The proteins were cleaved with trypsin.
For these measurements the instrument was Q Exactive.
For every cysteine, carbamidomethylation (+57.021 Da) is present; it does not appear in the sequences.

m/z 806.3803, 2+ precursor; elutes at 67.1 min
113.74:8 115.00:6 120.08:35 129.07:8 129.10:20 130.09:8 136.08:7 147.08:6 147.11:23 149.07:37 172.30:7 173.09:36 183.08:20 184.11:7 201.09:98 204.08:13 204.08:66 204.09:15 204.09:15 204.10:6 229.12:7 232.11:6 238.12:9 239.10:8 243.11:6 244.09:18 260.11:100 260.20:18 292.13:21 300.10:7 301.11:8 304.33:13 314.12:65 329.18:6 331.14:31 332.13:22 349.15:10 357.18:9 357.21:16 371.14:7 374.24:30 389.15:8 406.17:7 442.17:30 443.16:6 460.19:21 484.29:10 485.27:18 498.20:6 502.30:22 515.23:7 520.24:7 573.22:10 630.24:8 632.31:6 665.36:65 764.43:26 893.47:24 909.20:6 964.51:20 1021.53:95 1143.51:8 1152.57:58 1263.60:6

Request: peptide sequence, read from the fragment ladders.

Precursor m/z = 806.3803, charge = 2+, neutral mass = 1610.746 Da.

y series (read from the C-terminus; start 19.018, water plus a proton):
y1 147.11: +128.09 = K
y2 260.20: +113.09 = L/I
y3 374.24: +114.04 = N
y4 502.30: +128.06 = Q
y5 665.36: +163.06 = Y
y6 764.43: +99.07 = V
y7 893.47: +129.04 = E
y8 964.51: +71.04 = A
y9 1021.53: +57.02 = G
y10 1152.57: +131.04 = M
MH+ minus the last y ion: 459.18 = an unread stretch

Beginning at a proton (1.007), read the b ions from the N-terminus:
b2 201.09: +200.08 = a gap (could be A + E, in either order)
b3 332.13: +131.04 = M
b4 460.19: +128.06 = Q

Together the steps give (200.08 Da)MQMGAEVYQNLK, with each open stretch written as its mass. L is written for L/I.

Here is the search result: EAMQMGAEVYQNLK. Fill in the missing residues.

Gap 200.08 -> EA (200.080)
The whole peptide comes to 1610.743 Da, against 1610.746 measured.

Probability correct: 0.99
Explained peaks: y1+ = 147.11 | y2+ = 260.20 | y3+ = 374.24 | y4+ = 502.30 | y5+ = 665.36 | y6+ = 764.43 | y7+ = 893.47 | y8+ = 964.51 | y9+ = 1021.53 | y10+ = 1152.57 | b2+ = 201.09 | b3+ = 332.13 | b4+ = 460.19 | y1-H2O+ = 129.10 | y1-NH3+ = 130.09 | y3-NH3+ = 357.21 | y4-H2O+ = 484.29 | y4-NH3+ = 485.27 | y11-NH3+ = 1263.60 | b2-H2O+ = 183.08 | b3-H2O+ = 314.12 | b4-H2O+ = 442.17 | b4-NH3+ = 443.16 | b5-H2O+ = 573.22 | b6-H2O+ = 630.24 | a2+ = 173.09 | int GA = 129.07 | int EV = 229.12 | int MQ-CO = 232.11 | int QN = 243.11 | int MQ = 260.11 | int YQ = 292.13 | int AMQ = 331.14 | int GAEV = 357.18 | int MGAE = 389.15 | int YQN = 406.17 | int EVYQ = 520.24 | Y immonium = 136.08